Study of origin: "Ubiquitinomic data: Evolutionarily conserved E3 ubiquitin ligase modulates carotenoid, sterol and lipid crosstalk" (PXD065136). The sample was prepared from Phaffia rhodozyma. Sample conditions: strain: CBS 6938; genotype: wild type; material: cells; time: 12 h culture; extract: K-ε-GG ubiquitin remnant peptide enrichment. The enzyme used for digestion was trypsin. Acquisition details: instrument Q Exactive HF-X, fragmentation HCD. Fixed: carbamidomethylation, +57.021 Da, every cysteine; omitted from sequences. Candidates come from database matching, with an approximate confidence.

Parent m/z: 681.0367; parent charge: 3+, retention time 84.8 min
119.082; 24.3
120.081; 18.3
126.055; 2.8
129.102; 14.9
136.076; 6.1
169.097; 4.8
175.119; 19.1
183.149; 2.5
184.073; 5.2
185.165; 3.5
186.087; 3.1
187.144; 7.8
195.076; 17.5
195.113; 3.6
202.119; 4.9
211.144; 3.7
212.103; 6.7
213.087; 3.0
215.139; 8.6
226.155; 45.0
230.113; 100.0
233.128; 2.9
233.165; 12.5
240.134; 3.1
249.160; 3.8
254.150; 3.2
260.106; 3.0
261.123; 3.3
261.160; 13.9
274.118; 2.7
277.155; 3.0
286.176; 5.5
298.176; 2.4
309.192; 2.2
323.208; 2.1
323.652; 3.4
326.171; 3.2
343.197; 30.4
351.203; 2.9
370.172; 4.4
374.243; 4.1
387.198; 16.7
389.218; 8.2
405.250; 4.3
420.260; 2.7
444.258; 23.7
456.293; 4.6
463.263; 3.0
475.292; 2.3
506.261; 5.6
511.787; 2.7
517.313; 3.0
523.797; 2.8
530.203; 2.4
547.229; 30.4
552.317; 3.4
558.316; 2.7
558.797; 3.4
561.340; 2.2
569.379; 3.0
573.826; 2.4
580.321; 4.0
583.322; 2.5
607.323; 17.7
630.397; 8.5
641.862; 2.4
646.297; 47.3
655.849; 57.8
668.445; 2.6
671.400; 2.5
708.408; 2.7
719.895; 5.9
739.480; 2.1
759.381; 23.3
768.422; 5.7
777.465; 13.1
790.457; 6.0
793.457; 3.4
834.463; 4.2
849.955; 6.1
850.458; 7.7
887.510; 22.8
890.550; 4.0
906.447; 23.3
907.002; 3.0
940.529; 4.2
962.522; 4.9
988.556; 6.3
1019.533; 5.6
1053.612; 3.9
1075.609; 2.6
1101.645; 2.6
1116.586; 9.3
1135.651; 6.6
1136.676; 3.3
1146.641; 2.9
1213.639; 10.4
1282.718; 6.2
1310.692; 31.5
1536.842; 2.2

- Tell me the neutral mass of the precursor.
  Using (m/z − 1.00728) × 3, the mass is 2040.088 Da.

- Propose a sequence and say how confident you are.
  1) TQIYPKPPPLFIVCPDR - 99%

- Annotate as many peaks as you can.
  imm(F) 120.081; imm(Y) 136.076; y1 175.119; internal-PL-28 183.149; internal-PP 195.113; a2 202.119; internal-PL 211.144; b2-18 212.103; b2-17 213.087; internal-PK 226.155; b2 230.113; internal-YP-28 233.128; internal-LF-28 233.165; internal-IY-28 249.160; internal-VC 260.106; internal-YP 261.123; internal-LF 261.160; y4(2+) 274.118; internal-IY 277.155; internal-PKP 323.208; y5(2+) 323.652; b3-17 326.171; b3 343.197; y3-17 370.172; internal-LFI 374.243; y3 387.198; internal-YPK 389.218; internal-PPPL 405.250; internal-PKPP 420.260; b8(2+) 463.263; b4 506.261; b9(2+) 511.787; internal-PKPPP 517.313; y4-17 530.203; y4 547.229; internal-PPPLF 552.317; y9(2+) 558.797; y10(2+) 607.323; internal-PKPPPL 630.397; b11(2+) 641.862; y5 646.297; y11(2+) 655.849; y12(2+) 719.895; y6 759.381; y13(2+) 768.422; y14(2+) 849.955; y14(2+) 13C 850.458; y7 906.447; y8 1019.533; y9 1116.586; b10 1135.651; y10 1213.639; b11 1282.718; y11 1310.692

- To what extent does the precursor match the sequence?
  Error in ppm: +0.8 (calculated m/z 681.0362).